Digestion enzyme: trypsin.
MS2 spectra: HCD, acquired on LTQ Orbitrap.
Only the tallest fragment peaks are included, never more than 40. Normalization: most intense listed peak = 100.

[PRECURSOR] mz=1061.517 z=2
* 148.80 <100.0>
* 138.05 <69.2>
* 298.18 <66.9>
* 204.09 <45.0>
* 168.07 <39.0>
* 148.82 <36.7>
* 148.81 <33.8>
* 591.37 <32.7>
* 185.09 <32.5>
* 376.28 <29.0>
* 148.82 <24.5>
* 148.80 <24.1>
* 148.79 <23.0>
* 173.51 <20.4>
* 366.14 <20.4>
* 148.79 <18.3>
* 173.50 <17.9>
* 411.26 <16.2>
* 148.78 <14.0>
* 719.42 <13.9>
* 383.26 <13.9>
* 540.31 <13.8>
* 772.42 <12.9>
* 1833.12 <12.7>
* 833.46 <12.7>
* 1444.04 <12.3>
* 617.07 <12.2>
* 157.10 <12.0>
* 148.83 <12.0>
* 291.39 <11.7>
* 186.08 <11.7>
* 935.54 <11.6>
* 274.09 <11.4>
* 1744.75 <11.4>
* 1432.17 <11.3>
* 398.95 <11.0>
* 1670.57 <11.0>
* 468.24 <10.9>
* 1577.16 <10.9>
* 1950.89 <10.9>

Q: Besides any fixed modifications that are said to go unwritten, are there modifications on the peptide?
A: Yes. Modification list: oxidation on M10 and a TMT 6/10/11-plex tag on K17.

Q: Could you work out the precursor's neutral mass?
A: 2121.019 Da; that is (m/z − 1.00728) times 2.

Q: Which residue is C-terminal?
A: Lysine (K).

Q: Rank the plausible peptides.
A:
- SPLIESTANM(+15.99)DNNQSQK(+229.16) (0.99)

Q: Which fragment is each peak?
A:
* 157.10 = a2
* 185.09 = b2
* 298.18 = b3
* 376.28 = y1
* 383.26 = a4
* 411.26 = b4
* 540.31 = b5
* 591.37 = y3
* 719.42 = y4
* 833.46 = y5

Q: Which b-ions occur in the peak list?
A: b2, b3, b4 and b5.

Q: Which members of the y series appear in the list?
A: y1, y3, y4 and y5.